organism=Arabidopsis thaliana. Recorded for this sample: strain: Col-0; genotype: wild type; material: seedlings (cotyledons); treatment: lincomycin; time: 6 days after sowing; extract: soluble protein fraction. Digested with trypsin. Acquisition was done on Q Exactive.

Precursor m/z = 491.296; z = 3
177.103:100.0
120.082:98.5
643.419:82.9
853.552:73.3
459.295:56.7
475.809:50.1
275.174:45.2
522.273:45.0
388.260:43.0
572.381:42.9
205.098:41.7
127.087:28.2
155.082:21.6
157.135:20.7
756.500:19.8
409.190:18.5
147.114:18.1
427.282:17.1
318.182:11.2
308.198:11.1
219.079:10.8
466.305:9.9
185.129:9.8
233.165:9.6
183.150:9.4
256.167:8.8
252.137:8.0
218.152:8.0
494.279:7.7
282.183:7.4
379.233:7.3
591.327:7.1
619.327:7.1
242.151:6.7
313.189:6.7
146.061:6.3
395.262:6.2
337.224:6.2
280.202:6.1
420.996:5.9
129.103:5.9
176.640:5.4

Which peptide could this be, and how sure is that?
GFIFGPPIALAIGAK [fairly confident, 90%]; else GFLFGPPIALAIGAK [doubtful, 10%]
The sequence fits with Ile and with Leu.

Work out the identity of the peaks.
y(1) 147.11; y(2) 218.15; y(3) 275.17; y(4) 388.26; y(5) 459.30; y(6) 572.38; y(7) 643.42; y(8) 756.50; y(9) 853.55; y(9) 2+ 427.28; y(10) 2+ 475.81; b(2) 205.10; b(3) 318.18; b(5) 522.27; b(6) 619.33; y(1)-H2O 129.10; a(2) 177.10; a(5) 494.28; int GP-CO 127.09; int GP 155.08; int IA-CO 157.14; int IA 185.13; int AIG 242.15; int GPP 252.14; int ALA 256.17; int PIA 282.18; int PPI 308.20; int AIGA 313.19; int PIALA 466.31; imm. F 120.08

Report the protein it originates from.
Adenine phosphoribosyltransferase 1, chloroplastic (APT1, P31166), residues 130 to 144 (shared; other genes: 8).

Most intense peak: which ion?
The ion observed at m/z 177.103 is a(2). It represents the first 2 residues (GF), charge 1+, minus CO.

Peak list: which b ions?
b2, b3, b5 and b6.

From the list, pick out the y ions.
y1, y2, y3, y4, y5, y6, y7, y8, y9 and y10.